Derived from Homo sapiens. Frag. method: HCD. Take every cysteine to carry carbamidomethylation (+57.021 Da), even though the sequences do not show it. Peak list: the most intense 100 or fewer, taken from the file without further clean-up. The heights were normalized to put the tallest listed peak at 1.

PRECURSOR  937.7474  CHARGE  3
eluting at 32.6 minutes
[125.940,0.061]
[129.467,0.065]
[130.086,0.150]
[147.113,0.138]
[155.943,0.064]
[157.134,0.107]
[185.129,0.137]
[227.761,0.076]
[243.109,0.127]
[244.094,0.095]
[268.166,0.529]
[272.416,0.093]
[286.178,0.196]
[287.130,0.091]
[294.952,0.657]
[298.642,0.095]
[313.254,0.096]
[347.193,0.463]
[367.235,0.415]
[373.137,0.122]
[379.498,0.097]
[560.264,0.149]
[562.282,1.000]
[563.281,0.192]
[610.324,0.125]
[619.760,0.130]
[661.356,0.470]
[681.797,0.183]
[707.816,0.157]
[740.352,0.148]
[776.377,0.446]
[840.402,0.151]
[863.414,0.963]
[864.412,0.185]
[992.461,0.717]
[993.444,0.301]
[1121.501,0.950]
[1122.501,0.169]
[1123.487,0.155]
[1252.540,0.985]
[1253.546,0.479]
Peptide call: ALTVNEETSEENNQMEESDVSQAEK (prob. 0.90)
Modifications: none | Molecular formula: C111H179N31O52S | From protein: Serine/threonine-protein phosphatase 4 regulatory subunit 2 (PPP4R2, Q9NY27) | Residues whose order the peaks leave open: A1-L2, V4-Q14, S21-Q22, A23-E24
Fragment ions: 130.09 is y1-NH3 | 147.11 is y1 | 157.13 is a2 | 185.13 is b2 | 243.11 is int. NQ | 244.09 is int. NE | 268.17 is b3-H2O | 286.18 is b3 | 347.19 is y3 | 367.24 is b4-H2O | 373.14 is int. NEE | 562.28 is y5 | 563.28 is y5 13C | 610.32 is b6-H2O | 661.36 is y6 | 681.80 is y12-H2O 2+ | 740.35 is b7-NH3 | 776.38 is y7 | 840.40 is b8-H2O | 863.41 is y8 | 864.41 is y8 13C | 992.46 is y9 | 1121.50 is y10 | 1122.50 is y10 13C | 1252.54 is y11 | 1253.55 is y11 13C